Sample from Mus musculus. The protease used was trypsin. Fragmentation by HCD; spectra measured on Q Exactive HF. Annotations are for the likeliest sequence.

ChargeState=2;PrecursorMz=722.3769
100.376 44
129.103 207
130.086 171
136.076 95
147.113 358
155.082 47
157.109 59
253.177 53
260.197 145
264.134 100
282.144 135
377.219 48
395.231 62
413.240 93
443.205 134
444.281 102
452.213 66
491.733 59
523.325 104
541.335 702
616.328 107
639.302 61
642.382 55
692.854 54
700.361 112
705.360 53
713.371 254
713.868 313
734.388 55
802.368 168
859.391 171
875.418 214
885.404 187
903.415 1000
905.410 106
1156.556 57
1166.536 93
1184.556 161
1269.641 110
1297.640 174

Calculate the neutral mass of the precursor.
A neutral mass of 1442.739 Da follows from (m/z − 1.00728) × 2.

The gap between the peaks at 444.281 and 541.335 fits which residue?
Subtraction gives 97.054, which matches the residue mass of proline (P) (97.053).

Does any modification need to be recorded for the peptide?
The answer is no.

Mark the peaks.
y1 +K = 147.113, y2 +L = 260.197, y4 +PS = 444.281, y5 +P = 541.335, y6 +T = 642.382, b6 = 639.302, b7 +Y = 802.368, b8 +T = 903.415, b8^2+ = 452.213, b11 +PPS = 1184.556, b12 +L = 1297.640, y1-18 = 129.103, y1-17 = 130.086, y5-18 = 523.325, y12-18 = 1269.641, b8-18 = 885.404, b8-18^2+ = 443.205, b9-18^2+ = 491.733, b11-18 = 1166.536, a8 = 875.418, a11 = 1156.556, precursor-18^2+ = 713.371, precursor-17^2+ = 713.868, int. PPS-18 = 264.134, int. PPS = 282.144, int. PPSL = 395.231, immonium Y = 136.076

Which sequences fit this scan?
  RPNPCAYTPPSLK | confident

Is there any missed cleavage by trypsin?
The peptide contains none.